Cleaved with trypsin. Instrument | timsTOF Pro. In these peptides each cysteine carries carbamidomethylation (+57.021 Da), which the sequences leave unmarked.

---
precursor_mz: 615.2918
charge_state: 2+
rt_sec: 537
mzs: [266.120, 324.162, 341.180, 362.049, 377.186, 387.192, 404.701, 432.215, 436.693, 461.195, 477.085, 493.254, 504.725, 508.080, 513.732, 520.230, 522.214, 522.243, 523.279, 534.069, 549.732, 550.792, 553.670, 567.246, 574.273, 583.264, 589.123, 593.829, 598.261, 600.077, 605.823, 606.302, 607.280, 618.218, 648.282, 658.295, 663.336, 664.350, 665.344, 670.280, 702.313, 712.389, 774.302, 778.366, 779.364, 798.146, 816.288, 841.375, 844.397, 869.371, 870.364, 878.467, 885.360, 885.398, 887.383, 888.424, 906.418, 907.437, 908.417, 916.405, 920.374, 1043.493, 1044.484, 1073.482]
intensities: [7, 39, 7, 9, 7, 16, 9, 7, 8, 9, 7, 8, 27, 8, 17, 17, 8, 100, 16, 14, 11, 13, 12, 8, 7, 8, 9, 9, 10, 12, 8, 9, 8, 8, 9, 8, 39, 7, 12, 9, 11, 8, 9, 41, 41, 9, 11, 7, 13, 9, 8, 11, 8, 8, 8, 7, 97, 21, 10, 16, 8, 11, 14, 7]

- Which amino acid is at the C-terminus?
  Arginine, written R.

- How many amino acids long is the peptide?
  The peptide has 10 residues.

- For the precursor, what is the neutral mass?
  1228.569 Da, found by subtracting 1.00728 from the m/z and multiplying the difference by 2.

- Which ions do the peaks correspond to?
  387.192 → y3
663.336 → y5
778.366 → y6
906.418 → y7
1043.493 → y8
522.243 → y8 2+
324.162 → b3
567.246 → b5
888.424 → y7-H2O
513.732 → y8-NH3 2+
266.120 → HQ internal
520.230 → QDYL internal

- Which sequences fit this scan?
  SVHQDYLPDR
Chance of being right: 99%

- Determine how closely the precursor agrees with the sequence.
  We calculate m/z 615.2991, so the error is -11.9 ppm.

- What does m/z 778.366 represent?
  Peak at m/z 778.366, assigned y6: the last 6 residues (DYLPDR), charge 1+.